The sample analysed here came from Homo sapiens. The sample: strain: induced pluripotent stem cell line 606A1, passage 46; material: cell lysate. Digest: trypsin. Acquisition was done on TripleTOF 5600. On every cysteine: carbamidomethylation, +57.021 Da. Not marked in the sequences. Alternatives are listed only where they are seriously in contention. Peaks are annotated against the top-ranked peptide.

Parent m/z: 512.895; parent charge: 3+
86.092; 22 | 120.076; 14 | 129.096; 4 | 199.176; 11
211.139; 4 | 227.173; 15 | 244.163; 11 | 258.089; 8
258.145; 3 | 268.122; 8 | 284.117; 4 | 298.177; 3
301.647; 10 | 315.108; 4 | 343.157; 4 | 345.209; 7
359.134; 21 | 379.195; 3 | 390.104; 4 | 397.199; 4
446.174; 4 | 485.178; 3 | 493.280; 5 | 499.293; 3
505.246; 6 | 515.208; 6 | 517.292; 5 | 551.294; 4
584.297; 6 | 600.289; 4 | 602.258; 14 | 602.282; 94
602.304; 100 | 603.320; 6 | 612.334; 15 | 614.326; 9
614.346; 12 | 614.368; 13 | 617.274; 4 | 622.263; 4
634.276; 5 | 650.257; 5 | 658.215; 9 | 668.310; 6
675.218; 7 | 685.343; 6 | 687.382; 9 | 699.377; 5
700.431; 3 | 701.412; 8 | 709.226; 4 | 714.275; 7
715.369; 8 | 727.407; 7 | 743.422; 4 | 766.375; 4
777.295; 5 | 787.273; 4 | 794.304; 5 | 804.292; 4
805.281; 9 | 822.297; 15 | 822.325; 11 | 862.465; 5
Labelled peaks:
* 244.163 = y(2)
* 258.145 = a(3)
* 268.122 = b(3)-H2O
* 301.647 = y(5)++
* 343.157 = internal-DLN
* 345.209 = y(3)
* 359.134 = internal-PCT
* 390.104 = internal-NDC
* 505.246 = y(4)
* 515.208 = b(5)
* 584.297 = y(5)-H2O
* 602.304 = y(5)
* 617.274 = y(10)-H2O++
* 658.215 = b(6)-NH3
* 715.369 = y(6)
* 794.304 = a(7)
* 804.292 = b(7)-H2O
* 805.281 = b(7)-NH3
* 822.297 = b(7)
* 862.465 = y(7)
Top hit: GDLNDCFIPCTPK (99%)
Modified residues: only the fixed ones
Bonds covered: 7 of 12
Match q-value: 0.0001